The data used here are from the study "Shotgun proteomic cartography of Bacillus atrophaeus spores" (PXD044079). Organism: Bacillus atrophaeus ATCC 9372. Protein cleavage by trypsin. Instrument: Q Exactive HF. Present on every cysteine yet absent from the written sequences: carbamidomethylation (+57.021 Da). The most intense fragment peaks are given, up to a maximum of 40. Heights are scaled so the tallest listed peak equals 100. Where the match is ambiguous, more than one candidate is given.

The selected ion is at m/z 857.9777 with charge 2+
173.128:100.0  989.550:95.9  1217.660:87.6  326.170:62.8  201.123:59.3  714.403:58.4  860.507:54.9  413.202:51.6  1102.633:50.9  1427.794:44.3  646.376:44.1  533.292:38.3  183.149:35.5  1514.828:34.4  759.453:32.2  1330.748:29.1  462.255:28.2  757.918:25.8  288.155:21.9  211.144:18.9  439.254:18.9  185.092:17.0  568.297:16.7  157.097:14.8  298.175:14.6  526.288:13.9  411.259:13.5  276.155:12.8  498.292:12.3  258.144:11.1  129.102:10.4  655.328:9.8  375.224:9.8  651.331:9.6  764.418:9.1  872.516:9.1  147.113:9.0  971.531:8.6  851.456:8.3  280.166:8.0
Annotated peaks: 147.113: y1, 276.155: y2, 375.224: y3, 462.255: y4, 533.292: y5, 646.376: y6, 759.453: y7, 860.507: y8, 989.550: y9, 1102.633: y10, 1217.660: y11, 1330.748: y12, 1427.794: y13, 714.403: y13²⁺, 1514.828: y14, 757.918: y14²⁺, 201.123: b2, 288.155: b3, 498.292: b5, 129.102: y1-H2O, 258.144: y2-H2O, 971.531: y9-H2O, 173.128: a2, 157.097: int. SP-CO, 183.149: int. PL-CO, 185.092: int. SP, 211.144: int. PL, 280.166: int. SPL-H2O, 298.175: int. SPL, 326.170: int. PLD, 413.202: int. SPLD, 439.254: int. PLDI, 568.297: int. PLDIE
Plausible peptides:
* TVSPLDIETIIASVEK - 0.99
Monoisotopic mass: 1713.9400 Da | Backbone bonds with an ion: 14 of 15 | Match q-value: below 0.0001 | From protein: Pyruvate dehydrogenase (E1 subunit beta) (BATR1942_05065, A0ABN3ZBK5) | Location: 238-253 | Neutral mass: 1713.941 Da | Residues the ladder does not order: T1-V2